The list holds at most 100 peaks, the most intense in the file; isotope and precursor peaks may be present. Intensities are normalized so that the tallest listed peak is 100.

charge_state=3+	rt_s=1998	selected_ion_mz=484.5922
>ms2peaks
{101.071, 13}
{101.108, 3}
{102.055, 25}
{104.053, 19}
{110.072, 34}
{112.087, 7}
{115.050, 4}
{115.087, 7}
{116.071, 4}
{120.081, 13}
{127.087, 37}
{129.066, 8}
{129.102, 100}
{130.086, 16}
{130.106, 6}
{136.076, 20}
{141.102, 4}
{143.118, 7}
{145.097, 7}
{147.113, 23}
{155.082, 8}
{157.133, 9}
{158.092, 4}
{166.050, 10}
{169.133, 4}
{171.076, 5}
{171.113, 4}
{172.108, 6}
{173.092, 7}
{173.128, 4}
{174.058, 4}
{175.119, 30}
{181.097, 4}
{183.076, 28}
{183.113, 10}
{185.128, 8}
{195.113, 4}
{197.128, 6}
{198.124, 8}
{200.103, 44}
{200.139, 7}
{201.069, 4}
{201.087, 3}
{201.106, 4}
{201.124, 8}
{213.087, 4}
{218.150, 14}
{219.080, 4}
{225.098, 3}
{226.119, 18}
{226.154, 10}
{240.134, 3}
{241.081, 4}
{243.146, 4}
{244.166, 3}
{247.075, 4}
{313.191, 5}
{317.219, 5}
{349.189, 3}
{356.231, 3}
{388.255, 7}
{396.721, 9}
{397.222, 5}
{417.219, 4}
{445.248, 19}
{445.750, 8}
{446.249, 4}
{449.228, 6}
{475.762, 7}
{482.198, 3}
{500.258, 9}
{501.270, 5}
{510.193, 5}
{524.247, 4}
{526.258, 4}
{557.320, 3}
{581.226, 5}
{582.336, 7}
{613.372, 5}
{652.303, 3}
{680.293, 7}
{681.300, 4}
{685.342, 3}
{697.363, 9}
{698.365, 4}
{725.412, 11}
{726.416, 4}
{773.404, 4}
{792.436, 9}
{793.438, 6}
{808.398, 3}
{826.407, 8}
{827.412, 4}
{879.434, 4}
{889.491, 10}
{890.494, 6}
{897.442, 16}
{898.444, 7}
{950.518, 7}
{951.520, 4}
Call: (+43.01)-AQLAKAEDGHAVAK
Estimated confidence: probable, 95%
Explained intensity: 37% | Cleavages seen: 9 of 13 | Protein: Lamin-B2 (LMNB2, Q03252) | Protein's organism: Homo sapiens | Measured neutral mass: 1450.755 Da | Order not fixed by the main ion series: Q2-K5, G9-H10
Assignments: 101.07: imm. Q | 101.11: imm. K | 102.06: imm. E | 110.07: imm. H | 115.05: b1 | 129.10: y1-H2O | 130.09: y1-NH3 | 130.11: y1-H2O M+1 | 147.11: y1 | 200.14: y2-H2O | 201.12: y2-NH3 | 218.15: y2 | 225.10: b2-H2O | 317.22: y3 | 349.19: y7²⁺ | 388.26: y4 | 449.23: y9²⁺ | 524.25: b10-NH3²⁺ | 582.34: y6 | 697.36: y7 | 698.37: y7 M+1 | 808.40: y8-H2O | 826.41: y8 | 827.41: y8 M+1 | 879.43: y9-H2O | 897.44: y9 | 898.44: y9 M+1

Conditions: The material is from Homo sapiens. Digestion enzyme: trypsin. Fragmented by HCD.